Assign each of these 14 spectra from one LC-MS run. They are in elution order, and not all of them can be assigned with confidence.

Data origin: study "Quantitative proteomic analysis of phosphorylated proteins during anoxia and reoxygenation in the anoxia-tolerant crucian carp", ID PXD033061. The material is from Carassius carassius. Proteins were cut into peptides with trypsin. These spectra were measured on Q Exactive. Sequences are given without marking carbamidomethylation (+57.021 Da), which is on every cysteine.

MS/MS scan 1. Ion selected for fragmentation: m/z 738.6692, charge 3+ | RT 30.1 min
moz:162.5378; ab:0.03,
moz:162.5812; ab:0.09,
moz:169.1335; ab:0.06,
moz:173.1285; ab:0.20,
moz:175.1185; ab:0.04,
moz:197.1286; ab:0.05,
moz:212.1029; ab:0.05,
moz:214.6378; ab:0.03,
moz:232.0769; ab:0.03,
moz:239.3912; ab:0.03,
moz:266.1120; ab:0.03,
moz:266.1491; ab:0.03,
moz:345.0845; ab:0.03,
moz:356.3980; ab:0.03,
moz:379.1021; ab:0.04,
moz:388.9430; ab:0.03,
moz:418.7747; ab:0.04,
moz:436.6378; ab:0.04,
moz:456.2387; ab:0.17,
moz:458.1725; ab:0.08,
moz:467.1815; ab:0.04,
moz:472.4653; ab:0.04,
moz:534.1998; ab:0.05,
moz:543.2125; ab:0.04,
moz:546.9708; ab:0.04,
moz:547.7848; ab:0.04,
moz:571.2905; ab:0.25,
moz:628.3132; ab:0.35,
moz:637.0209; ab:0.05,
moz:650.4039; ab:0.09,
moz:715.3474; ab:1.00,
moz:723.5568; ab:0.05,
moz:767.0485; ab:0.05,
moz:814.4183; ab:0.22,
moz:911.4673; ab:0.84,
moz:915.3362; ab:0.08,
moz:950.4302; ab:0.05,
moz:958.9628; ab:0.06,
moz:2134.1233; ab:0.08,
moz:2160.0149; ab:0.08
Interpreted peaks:
y_1	175.1185
y_5	571.2905
y_6	628.3132
y_7	715.3474
y_8	814.4183
y_9	911.4673
y_9++	456.2387
a_2	173.1285
int PV-CO	169.1335
int PV	197.1286
int PN	212.1029
int PNS[Phospho]	379.1021
Putative IDs:
- SLPNS[Phospho]PSHSGASTPVSGPGQNR	40%
- SLPNSPSHSGAS[Phospho]TPVSGPGQNR	10%
- SLPNSPSHS[Phospho]GASTPVSGPGQNR	10%
- SLPNSPS[Phospho]HSGASTPVSGPGQNR	10%

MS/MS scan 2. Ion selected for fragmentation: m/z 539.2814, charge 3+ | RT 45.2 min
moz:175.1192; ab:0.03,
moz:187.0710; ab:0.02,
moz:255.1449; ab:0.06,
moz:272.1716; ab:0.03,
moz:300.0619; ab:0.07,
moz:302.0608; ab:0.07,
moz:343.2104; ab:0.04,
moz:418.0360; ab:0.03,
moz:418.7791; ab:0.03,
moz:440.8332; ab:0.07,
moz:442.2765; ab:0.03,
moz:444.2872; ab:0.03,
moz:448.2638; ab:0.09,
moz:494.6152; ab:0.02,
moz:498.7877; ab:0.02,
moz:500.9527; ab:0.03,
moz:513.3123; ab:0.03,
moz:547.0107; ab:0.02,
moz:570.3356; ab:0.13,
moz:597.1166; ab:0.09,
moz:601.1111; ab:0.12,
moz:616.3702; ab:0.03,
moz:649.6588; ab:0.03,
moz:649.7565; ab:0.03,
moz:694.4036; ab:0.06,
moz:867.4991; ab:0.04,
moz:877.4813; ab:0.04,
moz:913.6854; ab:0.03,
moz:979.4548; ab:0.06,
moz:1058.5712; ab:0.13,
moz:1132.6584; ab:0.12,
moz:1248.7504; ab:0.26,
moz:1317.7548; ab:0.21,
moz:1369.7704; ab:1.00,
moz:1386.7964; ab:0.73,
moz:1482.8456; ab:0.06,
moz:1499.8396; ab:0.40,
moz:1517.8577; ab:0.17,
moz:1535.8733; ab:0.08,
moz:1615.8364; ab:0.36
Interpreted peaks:
y_1	175.1192
y_2	272.1716
y_3	343.2104
y_4	442.2765
y_5	513.3123
y_6	570.3356
y_9	867.4991
y_12	1248.7504
y_2-NH3	255.1449
y_12-NH3++	616.3702
precursor	1615.8364
Putative IDs:
- [Acetyl]-ASS[Phospho]PKRPSLGAVAPR	80%
- [Acetyl]-AS[Phospho]SPKRPSLGAVAPR	15%

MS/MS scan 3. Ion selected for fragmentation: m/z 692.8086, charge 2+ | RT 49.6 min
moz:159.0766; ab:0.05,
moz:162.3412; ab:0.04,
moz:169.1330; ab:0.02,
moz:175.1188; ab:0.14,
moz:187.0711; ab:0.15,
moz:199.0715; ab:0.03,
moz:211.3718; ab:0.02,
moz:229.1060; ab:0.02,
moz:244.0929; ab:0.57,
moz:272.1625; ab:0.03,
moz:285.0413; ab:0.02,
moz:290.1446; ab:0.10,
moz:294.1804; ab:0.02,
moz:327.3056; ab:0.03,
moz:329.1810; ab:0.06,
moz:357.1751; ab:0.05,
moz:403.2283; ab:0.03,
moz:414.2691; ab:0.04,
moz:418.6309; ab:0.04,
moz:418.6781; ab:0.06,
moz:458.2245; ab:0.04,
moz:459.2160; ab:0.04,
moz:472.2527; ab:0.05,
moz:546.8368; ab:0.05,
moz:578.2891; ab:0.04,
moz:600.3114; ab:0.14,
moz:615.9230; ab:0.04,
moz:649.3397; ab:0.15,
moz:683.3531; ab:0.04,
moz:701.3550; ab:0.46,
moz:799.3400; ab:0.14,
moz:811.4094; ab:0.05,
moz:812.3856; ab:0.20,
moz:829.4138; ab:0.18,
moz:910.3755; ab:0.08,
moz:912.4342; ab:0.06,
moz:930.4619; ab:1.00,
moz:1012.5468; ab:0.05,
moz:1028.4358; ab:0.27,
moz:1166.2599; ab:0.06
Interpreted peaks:
y_1	175.1188
y_2	290.1446
y_3	403.2283
y_6	799.3400
y_8	1028.4358
b_2	187.0711
b_3	244.0929
b_4	357.1751
b_5	458.2245
y_4-H3PO4	472.2527
y_5-H3PO4	600.3114
y_6-H3PO4	701.3550
y_7-H3PO4	829.4138
y_7-NH3	910.3755
y_8-H3PO4	930.4619
a_2	159.0766
a_4	329.1810
int GLT	272.1625
int TQTQ	459.2160
Putative IDs:
- DAGLTQTQS[Phospho]LDR	98%
Modifications: phosphorylation on S9
Bond coverage: 8 of 11

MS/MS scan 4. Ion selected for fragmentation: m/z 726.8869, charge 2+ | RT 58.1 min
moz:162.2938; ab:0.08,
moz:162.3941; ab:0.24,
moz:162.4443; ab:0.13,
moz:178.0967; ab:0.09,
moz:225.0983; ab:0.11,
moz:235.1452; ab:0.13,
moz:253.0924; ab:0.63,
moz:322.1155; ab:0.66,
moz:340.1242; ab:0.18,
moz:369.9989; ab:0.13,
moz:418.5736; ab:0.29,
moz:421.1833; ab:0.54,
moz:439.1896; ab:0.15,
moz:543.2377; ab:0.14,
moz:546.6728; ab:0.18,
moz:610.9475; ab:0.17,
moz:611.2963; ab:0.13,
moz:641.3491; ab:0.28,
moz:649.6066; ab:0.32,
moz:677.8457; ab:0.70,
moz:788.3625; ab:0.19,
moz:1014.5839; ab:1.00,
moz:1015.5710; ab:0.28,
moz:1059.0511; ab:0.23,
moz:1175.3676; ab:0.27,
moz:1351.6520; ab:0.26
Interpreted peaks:
y_9	1014.5839
b_2	253.0924
b_3	340.1242
b_4	439.1896
b_3-H2O	322.1155
b_4-H2O	421.1833
a_2	225.0983
int PVTTEL	641.3491
Putative IDs:
- DHSVPVTTELLNK	90%
Modifications: none
Bond coverage: 3 of 12

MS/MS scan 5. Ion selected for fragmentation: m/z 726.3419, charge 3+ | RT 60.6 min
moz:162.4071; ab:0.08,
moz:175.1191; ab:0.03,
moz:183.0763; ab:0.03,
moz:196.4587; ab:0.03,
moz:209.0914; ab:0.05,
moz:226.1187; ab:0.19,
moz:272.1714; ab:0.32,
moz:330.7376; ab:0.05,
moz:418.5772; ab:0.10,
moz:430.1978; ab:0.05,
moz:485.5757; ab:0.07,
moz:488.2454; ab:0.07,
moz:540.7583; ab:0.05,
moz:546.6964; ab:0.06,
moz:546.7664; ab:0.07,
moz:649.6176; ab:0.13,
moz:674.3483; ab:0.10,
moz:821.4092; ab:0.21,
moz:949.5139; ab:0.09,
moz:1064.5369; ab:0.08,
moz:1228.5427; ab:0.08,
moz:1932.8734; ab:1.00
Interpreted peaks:
y_1	175.1191
y_2	272.1714
y_4	488.2454
y_6	674.3483
y_7	821.4092
y_8	949.5139
y_9	1064.5369
b_4	430.1978
b_2-H2O	226.1187
Putative IDs:
- DKGESAYAQYDKFSVSEPR	90%
Modifications: none
Bond coverage: 8 of 18

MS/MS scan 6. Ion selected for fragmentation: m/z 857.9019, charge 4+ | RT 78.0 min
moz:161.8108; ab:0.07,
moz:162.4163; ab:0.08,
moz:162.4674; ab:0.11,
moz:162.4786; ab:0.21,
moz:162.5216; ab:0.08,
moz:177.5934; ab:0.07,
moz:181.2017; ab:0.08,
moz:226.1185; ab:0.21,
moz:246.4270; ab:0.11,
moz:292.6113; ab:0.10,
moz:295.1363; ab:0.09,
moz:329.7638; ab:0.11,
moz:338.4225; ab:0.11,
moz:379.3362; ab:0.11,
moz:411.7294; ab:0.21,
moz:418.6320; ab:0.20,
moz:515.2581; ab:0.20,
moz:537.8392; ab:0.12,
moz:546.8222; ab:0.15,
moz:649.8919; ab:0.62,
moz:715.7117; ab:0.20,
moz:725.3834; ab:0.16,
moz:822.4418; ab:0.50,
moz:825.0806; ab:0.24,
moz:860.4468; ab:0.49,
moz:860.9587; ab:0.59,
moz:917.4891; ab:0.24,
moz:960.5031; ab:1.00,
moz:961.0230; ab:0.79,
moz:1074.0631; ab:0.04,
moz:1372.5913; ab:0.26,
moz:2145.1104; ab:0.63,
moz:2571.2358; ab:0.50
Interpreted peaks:
y_4	515.2581
y_6	725.3834
y_7	822.4418
y_7++	411.7294
y_15++	860.4468
y_17++	960.5031
y_19	2145.1104
y_19+++	715.7117
y_23-H2O	2571.2358
b_2-H2O	226.1185
Putative IDs:
- DKKGS[Phospho]DEEEADPQSLSTVRPEEVPPIPENR	60%

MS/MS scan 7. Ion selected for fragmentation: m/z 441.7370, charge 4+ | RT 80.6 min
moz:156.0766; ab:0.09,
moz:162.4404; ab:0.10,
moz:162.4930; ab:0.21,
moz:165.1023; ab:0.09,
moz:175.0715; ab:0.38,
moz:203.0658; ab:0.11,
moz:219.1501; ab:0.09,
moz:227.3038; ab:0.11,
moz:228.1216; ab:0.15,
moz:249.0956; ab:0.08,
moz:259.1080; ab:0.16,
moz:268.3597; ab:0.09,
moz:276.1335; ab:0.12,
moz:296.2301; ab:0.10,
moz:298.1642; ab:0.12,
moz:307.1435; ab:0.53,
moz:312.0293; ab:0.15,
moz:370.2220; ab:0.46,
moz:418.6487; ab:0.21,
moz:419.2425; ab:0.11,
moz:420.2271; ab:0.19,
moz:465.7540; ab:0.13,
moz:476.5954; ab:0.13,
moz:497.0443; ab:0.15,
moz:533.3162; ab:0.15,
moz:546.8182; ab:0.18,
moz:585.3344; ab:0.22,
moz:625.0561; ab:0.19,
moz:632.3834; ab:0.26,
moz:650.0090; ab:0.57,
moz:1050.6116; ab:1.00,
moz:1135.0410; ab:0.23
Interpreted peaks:
y_2	307.1435
y_3	420.2271
y_4	533.3162
y_5	632.3834
y_9	1050.6116
b_2	203.0658
a_2	175.0715
int HPAL	419.2425
Putative IDs:
- DSVFQHPALHVLICK	90%
Modifications: only the fixed ones
Bond coverage: 6 of 14

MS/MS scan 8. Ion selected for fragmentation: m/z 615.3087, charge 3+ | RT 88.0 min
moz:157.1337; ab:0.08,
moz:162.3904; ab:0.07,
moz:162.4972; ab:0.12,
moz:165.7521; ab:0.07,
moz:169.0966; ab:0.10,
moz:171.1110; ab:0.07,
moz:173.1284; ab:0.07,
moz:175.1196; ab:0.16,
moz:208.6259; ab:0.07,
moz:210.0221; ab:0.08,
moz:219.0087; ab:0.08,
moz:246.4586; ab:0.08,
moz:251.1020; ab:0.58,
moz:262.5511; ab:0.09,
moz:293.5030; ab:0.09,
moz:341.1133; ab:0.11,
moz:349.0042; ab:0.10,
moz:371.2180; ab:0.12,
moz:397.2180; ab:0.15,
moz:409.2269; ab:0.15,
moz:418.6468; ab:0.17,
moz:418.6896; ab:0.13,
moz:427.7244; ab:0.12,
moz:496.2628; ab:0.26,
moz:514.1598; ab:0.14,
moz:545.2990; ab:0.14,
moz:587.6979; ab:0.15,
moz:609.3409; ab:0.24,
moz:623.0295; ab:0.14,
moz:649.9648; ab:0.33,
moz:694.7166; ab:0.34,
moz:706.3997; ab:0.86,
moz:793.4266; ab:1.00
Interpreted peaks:
y_1	175.1196
y_3	409.2269
y_4	496.2628
y_5	609.3409
y_6	706.3997
y_7	793.4266
y_7++	397.2180
Putative IDs:
- SPQVLYS[Phospho]PVSPLSPHR	55%
- S[Phospho]PQVLYSPVSPLSPHR	30%

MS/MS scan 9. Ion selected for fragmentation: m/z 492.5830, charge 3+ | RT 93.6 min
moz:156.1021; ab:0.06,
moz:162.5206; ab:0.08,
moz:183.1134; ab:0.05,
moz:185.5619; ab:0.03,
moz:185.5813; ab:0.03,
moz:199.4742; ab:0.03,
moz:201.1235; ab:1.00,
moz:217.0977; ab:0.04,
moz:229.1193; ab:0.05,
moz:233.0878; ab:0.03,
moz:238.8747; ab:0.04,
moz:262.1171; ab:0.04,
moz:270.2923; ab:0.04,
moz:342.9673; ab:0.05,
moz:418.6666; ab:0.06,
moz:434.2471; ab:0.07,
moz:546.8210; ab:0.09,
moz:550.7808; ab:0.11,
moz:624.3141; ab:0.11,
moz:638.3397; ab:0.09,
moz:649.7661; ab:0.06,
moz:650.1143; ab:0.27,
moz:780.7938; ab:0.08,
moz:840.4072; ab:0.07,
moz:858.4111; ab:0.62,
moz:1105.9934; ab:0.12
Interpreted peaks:
y_4	434.2471
y_6	638.3397
y_8	858.4111
y_10++	550.7808
y_11++	624.3141
b_2	229.1193
a_2	201.1235
int FN	262.1171
Putative IDs:
- DIFNKGYGFGMVK	90%
Modifications: none
Bond coverage: 5 of 12

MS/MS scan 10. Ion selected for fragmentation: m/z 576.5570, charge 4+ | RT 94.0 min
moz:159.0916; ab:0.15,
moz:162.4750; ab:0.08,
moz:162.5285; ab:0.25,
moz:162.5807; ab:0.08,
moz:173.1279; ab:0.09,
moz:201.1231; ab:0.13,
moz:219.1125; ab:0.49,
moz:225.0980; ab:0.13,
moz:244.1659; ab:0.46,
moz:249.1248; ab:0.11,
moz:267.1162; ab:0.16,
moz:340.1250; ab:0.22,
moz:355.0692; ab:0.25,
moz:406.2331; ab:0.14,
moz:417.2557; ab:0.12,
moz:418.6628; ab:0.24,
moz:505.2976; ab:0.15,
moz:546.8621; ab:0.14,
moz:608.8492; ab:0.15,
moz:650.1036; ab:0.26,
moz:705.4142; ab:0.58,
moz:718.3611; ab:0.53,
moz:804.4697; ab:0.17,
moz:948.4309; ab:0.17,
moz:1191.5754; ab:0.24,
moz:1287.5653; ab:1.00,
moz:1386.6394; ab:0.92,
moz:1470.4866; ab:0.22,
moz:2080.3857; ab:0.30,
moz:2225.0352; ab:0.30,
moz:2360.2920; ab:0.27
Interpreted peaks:
y_4	406.2331
y_5	505.2976
y_7	705.4142
b_2	225.0980
b_3	340.1250
b_11	1287.5653
b_12	1386.6394
Putative IDs:
- SHDPEEAIRHDVIVSIVTASK	90%
Modifications: none
Bond coverage: 7 of 20

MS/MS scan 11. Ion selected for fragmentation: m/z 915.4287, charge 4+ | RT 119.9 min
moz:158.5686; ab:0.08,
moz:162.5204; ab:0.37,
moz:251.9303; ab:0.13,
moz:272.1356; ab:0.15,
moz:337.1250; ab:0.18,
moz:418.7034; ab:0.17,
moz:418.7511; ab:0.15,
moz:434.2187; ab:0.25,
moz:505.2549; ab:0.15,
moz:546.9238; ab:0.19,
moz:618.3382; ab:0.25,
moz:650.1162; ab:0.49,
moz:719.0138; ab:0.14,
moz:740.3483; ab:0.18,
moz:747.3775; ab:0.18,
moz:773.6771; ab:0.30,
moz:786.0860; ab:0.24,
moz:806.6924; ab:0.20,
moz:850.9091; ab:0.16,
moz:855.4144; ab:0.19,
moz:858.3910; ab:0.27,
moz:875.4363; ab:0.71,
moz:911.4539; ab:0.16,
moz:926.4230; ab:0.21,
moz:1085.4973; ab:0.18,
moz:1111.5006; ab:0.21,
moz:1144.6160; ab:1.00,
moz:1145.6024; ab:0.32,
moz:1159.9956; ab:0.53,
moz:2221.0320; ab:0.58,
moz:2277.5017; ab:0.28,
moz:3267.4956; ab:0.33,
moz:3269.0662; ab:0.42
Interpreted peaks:
y_3	434.2187
y_4	505.2549
y_5	618.3382
y_6	747.3775
y_7	875.4363
y_10	1144.6160
b_2	272.1356
b_7	855.4144
b_21++	1159.9956
b_21+++	773.6771
b_13-H3PO4++	740.3483
b_21-H3PO4	2221.0320
Putative IDs:
- RDTRPNDQRDGVS[Phospho]PEAGDASNPVGVLQELAMQR	80%
- RDTRPNDQRDGVSPEAGDAS[Phospho]NPVGVLQELAMQR	5%

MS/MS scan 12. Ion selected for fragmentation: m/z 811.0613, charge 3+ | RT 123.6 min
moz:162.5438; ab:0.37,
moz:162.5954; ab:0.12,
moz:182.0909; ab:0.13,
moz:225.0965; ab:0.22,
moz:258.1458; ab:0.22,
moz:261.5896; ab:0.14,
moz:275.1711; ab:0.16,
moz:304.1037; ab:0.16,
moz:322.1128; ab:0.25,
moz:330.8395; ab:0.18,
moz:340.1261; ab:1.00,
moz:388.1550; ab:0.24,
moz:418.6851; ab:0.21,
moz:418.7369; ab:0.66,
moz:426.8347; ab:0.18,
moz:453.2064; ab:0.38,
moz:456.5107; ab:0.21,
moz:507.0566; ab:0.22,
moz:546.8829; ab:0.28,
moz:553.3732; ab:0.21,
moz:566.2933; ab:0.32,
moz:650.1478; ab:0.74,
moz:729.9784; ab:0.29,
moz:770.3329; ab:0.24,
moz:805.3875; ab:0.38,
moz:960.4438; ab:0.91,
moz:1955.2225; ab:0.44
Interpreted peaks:
y_2	275.1711
y_8	960.4438
b_3	340.1261
b_4	453.2064
b_5	566.2933
y_2-NH3	258.1458
b_3-H2O	322.1128
precursor-NH3+++	805.3875
int SH	225.0965
Putative IDs:
- DSHIIKDFWETVHSFGQEQK	90%
Modifications: none
Bond coverage: 5 of 19

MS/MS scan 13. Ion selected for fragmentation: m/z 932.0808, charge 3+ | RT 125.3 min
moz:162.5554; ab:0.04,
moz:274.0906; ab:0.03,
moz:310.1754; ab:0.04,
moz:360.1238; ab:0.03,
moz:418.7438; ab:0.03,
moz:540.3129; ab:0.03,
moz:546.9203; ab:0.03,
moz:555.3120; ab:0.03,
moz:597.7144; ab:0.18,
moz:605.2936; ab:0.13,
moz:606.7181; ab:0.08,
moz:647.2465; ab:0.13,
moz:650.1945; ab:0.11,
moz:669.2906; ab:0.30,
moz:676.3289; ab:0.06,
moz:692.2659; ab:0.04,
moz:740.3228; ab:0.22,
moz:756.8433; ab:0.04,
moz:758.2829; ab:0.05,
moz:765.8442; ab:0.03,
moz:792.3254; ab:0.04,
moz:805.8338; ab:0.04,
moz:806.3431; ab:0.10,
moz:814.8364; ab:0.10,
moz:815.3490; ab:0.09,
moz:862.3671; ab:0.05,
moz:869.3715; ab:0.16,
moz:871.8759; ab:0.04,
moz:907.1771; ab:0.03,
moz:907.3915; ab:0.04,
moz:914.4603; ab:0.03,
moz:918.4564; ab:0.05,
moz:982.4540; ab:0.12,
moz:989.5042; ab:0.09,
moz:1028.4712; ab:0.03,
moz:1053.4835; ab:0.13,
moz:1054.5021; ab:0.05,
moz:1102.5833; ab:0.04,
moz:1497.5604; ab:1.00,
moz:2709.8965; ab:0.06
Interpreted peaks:
y_2	310.1754
y_5	669.2906
y_6	740.3228
y_7	869.3715
y_8	982.4540
y_9	1053.4835
b_13++	758.2829
b_14++	814.8364
y_5-CH4SO	605.2936
y_6-CH4SO	676.3289
y_8-CH4SO	918.4564
y_10-CH4SO	1102.5833
b_7-H3PO4	815.3490
b_10-H2O++	606.7181
b_12-NH3++	692.2659
b_13-H2O	1497.5604
b_14-H3PO4++	765.8442
b_14-H2O++	805.8338
b_15-H2O++	862.3671
b_17-H3PO4++	914.4603
int PM[Oxidation]D	360.1238
Putative IDs:
- EHS[Phospho]NEHVTESVADLLALEAPM[Oxidation]DYK	45%
- EHSNEHVTES[Phospho]VADLLALEAPM[Oxidation]DYK	30%
- EHSNEHVT[Phospho]ESVADLLALEAPM[Oxidation]DYK	15%

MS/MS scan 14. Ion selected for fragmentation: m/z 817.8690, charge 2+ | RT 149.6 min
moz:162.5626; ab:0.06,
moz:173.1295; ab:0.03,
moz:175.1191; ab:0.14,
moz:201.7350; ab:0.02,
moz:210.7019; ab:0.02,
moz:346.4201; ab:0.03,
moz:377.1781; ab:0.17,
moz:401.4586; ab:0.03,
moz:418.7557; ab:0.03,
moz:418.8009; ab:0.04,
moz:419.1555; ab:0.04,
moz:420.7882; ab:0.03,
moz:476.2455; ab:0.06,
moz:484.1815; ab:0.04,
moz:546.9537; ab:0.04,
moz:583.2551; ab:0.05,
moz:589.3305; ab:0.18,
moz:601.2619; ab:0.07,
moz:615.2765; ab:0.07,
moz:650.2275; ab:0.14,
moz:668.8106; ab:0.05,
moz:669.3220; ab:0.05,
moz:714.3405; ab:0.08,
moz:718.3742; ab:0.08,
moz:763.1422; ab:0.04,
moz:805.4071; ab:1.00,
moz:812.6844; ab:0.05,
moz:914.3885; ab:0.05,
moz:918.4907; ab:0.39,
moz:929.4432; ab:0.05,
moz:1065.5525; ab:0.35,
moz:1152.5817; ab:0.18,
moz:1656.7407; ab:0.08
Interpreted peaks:
y_1	175.1191
y_3	377.1781
y_4	476.2455
y_5	589.3305
y_6	718.3742
y_7	805.4071
y_8	918.4907
y_9	1065.5525
y_10	1152.5817
a_2	173.1295
Putative IDs:
- VTS[Phospho]DSFISELVSDR	55%
- VT[Phospho]SDSFISELVSDR	40%